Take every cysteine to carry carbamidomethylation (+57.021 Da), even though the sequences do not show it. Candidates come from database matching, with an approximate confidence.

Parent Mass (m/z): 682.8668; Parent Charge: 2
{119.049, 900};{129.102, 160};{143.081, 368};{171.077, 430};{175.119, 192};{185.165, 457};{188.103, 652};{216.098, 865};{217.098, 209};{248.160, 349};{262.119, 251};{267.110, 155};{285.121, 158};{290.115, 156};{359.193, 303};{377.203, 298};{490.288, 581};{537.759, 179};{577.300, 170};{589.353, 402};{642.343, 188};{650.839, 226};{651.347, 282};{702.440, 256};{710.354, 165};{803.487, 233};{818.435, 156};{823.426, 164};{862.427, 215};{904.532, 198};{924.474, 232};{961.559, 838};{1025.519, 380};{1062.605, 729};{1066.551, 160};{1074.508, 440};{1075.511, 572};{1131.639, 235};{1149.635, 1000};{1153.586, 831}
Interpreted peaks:
* 129.102 = y(1)-H2O
* 188.103 = a(2)
* 216.098 = b(2)
* 248.160 = y(2)
* 285.121 = b(3)-H2O
* 359.193 = y(3)-H2O
* 377.203 = y(3)
* 490.288 = y(4)
* 589.353 = y(5)
* 702.440 = y(6)
* 803.487 = y(7)
* 904.532 = y(8)
* 961.559 = y(9)
* 1062.605 = y(10)
* 1149.635 = y(11)
Putative IDs: {"NTSTGTTLVIETK": "near certain"}
Modifications: none | Formula: C57H101N15O23 | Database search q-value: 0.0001 | Protein: Uncharacterized protein (Rv1048c, P96353)

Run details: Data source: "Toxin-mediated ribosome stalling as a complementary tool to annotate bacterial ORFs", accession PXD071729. Material from Mycobacterium tuberculosis H37Rv was analysed. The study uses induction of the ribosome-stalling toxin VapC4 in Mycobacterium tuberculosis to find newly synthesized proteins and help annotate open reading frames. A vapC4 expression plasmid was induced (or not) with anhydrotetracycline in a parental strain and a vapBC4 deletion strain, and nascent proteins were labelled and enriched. The enzyme used for digestion was trypsin. The mass spectrometer was Orbitrap Eclipse.